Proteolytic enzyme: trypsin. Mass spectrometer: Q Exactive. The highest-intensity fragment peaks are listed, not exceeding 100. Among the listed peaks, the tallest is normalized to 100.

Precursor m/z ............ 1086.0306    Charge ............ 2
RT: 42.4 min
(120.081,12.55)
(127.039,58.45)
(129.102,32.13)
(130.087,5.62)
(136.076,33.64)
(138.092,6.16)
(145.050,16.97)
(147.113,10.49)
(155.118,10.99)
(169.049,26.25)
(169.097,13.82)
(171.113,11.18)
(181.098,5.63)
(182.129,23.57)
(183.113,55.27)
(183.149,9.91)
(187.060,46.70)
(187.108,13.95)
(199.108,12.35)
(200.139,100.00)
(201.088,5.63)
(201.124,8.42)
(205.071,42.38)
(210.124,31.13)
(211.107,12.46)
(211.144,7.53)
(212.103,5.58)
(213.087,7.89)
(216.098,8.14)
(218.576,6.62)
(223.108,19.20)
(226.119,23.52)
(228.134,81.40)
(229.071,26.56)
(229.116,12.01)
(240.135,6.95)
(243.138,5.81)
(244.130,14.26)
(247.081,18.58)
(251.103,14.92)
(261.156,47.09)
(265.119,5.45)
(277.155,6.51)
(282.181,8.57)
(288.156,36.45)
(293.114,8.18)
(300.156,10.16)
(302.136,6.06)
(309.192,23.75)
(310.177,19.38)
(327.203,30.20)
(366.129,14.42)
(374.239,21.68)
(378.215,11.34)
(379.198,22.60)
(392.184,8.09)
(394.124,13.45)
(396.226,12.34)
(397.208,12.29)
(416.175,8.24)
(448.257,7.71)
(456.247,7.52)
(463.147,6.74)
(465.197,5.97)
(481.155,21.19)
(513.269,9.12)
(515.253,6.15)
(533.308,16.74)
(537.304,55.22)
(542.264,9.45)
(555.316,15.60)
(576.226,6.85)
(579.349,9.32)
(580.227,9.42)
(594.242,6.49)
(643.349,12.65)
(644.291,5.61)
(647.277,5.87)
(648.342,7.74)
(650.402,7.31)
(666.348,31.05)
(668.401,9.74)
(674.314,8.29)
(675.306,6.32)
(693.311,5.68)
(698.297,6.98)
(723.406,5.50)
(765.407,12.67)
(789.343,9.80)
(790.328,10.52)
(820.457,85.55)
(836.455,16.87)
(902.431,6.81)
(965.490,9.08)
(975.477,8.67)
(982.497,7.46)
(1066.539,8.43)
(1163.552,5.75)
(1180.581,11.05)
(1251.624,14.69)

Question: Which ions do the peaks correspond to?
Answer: 129.10 y1-H2O, 130.09 y1-NH3, 136.08 Imm-Y, 147.11 y1, 200.14 a2, 210.12 b2-H2O, 211.11 b2-NH3, 228.13 b2, 244.13 y2-NH3, 261.16 y2, 300.16 internal-DLA, 302.14 internal-TEA, 309.19 b3-H2O, 310.18 b3-NH3, 327.20 b3, 366.13 internal-SYD, 374.24 y3, 392.18 internal-VEY, 394.12 internal-YDD, 396.23 b4-H2O, 397.21 b4-NH3, 416.18 internal-ANTE, 465.20 internal-VSYD, 481.16 internal-SYDD, 537.30 y4, 648.34 y5-H2O, 666.35 y5, 674.31 b6-H2O, 675.31 b6-NH3, 765.41 y6, 789.34 b7-H2O, 790.33 b7-NH3, 836.46 y7, 902.43 b8-H2O, 965.49 y8, 1066.54 y9, 1163.55 y10-NH3, 1180.58 y10, 1251.62 y11

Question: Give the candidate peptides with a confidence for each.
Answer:
1) QVVSYDDLANTEAVEYLNK - high, 99%

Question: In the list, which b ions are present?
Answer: b2 and b3.